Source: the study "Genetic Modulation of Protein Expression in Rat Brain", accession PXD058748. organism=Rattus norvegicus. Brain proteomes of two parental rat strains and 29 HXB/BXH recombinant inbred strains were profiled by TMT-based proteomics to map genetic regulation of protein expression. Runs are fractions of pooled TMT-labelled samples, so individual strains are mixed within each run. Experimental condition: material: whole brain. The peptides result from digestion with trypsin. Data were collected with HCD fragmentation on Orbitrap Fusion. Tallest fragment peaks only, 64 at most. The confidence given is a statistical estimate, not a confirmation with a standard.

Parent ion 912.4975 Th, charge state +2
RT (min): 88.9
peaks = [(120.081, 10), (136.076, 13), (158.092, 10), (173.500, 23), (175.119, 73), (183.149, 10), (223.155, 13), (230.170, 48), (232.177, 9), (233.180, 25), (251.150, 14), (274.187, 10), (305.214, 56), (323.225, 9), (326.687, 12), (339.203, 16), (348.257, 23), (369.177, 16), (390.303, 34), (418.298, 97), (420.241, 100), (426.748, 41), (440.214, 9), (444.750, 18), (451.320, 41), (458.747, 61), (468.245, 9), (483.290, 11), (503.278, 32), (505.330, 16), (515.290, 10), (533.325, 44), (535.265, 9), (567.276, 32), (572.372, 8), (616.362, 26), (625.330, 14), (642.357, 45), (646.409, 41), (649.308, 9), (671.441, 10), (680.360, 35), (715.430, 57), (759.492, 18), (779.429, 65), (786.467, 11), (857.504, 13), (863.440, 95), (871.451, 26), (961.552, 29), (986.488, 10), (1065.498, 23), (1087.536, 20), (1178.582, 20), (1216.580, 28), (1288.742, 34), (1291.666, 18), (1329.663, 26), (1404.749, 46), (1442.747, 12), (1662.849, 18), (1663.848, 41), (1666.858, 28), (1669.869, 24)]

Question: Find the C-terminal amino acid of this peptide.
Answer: The residue is arginine (R).

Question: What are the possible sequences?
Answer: (tmtpro)-DILLSDLTNC(cam)TVR
How sure: 0.99

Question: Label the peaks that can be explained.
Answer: y1-NH3 158.092; y1 175.119; y2 274.187; whole tag 305.214; b1 420.241; a2 505.330; b2 533.325; y4 535.265; b3 646.409; y5 649.308; b4 759.492; y7 863.440; b6 961.552; y9 1065.498; y10 1178.582; y11 1291.666; y12 1404.749

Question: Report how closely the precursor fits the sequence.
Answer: That is an error of +1.2 ppm, since the calculated m/z is 912.4964.